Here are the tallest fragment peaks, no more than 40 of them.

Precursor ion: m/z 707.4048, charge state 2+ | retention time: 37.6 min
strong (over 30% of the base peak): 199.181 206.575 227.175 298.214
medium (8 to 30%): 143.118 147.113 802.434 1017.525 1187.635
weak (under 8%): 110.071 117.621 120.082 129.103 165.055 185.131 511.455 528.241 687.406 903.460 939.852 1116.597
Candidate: IIAVNTDAQDLLK
Probability: 0.99
Modified residues: none
Elemental formula: C62H108N16O21
Calculated mass: 1412.7875 Da
Mass error: +5.3 ppm
Share of listed intensity explained: 67%
Cleavages seen: 6 of 12
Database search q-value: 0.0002
Protein: Cell division protein FtsZ 1 (ftsZ1, Q8TZK3)
Protein's organism: Pyrococcus furiosus
Measured neutral mass: 1412.795 Da
Residues whose order the peaks leave open: N5-T6, A8-L12
Peak labels:
129.103 → y1-H2O
147.113 → y1
185.131 → internal IA
199.181 → a2
227.175 → b2
298.214 → b3
687.406 → y6
802.434 → y7
1017.525 → y9
1116.597 → y10
1187.635 → y11

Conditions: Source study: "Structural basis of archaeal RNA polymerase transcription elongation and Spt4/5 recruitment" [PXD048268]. Organism(s): Pyrococcus furiosus. Structure-function study of archaeal RNA polymerase and Spt4/5 in Pyrococcus furiosus. Affinity purification-mass spectrometry compared His-tagged RNA polymerase (rpoD-tagged strain) pulldowns with a His-tag-only control strain to identify interacting proteins, four replicates each. Proteins were digested with trypsin. Instrument: Q Exactive HF.